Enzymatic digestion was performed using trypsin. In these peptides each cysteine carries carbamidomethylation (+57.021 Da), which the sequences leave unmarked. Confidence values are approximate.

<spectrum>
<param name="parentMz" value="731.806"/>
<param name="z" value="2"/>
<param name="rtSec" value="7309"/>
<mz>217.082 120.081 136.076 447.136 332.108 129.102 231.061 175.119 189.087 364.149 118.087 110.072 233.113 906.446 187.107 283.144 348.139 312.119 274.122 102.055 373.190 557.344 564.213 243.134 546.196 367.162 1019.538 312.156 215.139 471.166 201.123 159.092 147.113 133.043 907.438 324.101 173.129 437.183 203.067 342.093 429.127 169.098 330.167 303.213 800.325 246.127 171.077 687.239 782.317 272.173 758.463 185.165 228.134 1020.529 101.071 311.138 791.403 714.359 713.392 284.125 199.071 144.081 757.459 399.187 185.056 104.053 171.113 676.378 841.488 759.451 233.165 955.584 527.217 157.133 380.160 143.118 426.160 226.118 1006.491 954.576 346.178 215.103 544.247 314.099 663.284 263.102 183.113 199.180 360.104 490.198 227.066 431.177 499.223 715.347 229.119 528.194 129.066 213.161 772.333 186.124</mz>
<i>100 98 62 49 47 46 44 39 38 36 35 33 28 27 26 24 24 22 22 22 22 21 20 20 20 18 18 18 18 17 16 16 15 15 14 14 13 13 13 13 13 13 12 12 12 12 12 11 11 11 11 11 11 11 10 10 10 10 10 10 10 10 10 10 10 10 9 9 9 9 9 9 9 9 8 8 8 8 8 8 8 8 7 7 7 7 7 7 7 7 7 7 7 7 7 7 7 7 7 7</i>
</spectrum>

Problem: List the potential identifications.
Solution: TDFYCLVSEDDV
ID confidence: 0.99

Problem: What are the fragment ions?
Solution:
* 118.087 = y1+
* 233.113 = y2+
* 348.139 = y3+
* 564.213 = y5+
* 663.284 = y6+
* 217.082 = b2+
* 364.149 = b3+
* 527.217 = b4+
* 687.239 = b5+
* 800.325 = b6+
* 215.103 = y2-H2O+
* 546.196 = y5-H2O+
* 199.071 = b2-H2O+
* 782.317 = b6-H2O+
* 189.087 = a2+
* 772.333 = a6+
* 314.099 = int. SED-H2O
* 332.108 = int. SED
* 342.093 = int. EDD-H2O
* 360.104 = int. EDD
* 373.190 = int. CLV
* 431.177 = int. VSED
* 437.183 = int. YCL
* 447.136 = int. SEDD
* 471.166 = int. FYC
* 102.055 = imm(E)
* 120.081 = imm(F)
* 133.043 = imm(C(cam))
* 136.076 = imm(Y)

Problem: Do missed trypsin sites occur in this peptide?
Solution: No.

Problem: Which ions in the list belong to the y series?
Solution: y1, y2, y3, y5 and y6.

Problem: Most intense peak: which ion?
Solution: The peak at m/z 217.082 is b2+: the first 2 residues (TD), charge 1+.

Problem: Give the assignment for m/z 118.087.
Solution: m/z 118.087 is labelled y1+, which refers to the last residue (V), charge 1+.